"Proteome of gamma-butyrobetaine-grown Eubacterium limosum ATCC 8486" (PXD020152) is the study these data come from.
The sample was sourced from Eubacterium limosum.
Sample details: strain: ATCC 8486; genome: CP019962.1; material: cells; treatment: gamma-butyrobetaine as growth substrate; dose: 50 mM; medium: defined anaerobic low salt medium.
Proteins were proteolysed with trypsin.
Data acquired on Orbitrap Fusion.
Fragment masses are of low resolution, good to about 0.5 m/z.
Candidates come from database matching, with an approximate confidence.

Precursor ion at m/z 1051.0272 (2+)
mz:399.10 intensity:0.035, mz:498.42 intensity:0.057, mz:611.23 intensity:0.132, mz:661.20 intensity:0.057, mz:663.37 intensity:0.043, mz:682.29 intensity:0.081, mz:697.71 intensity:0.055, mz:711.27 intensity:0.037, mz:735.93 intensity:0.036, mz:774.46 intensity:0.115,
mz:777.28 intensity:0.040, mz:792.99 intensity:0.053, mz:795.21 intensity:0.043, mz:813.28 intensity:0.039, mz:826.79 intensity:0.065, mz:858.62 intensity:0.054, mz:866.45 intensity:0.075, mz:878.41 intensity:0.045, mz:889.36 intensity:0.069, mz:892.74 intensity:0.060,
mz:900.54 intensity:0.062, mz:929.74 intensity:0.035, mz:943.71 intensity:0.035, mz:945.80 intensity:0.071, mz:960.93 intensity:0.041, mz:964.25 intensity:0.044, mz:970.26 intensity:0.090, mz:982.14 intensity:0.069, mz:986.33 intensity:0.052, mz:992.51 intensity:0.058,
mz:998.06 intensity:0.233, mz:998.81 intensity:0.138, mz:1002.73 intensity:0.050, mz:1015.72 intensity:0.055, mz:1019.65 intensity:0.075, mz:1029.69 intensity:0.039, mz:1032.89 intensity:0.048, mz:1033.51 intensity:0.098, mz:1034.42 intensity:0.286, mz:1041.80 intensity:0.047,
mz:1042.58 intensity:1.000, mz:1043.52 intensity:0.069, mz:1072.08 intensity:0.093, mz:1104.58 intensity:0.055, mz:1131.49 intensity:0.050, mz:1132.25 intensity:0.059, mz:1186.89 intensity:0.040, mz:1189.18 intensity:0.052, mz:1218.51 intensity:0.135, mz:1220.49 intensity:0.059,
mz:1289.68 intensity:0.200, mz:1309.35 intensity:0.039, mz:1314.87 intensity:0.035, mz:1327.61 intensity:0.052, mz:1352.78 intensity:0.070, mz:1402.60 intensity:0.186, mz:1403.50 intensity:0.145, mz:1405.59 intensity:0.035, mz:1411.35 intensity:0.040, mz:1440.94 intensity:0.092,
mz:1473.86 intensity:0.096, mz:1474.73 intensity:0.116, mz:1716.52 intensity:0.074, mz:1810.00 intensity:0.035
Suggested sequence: QEQEIALASQNDIKEQEK (almost certain)
Modifications: none; Elemental formula: C87H145N25O35; Calculated mass: 2100.0335 Da; Mass error: +3.0 ppm; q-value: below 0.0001
Peak identities: 611.23 [b5-NH3] | 661.20 [y5] | 682.29 [b6-NH3] | 774.46 [y6] | 795.21 [b7-NH3] | 858.62 [y15++] | 866.45 [b8-NH3] | 889.36 [y7] | 970.26 [b9] | 1131.49 [y9] | 1218.51 [y10] | 1289.68 [y11] | 1327.61 [b12] | 1402.60 [y12] | 1403.50 [y12 isotope] | 1440.94 [b13] | 1473.86 [y13]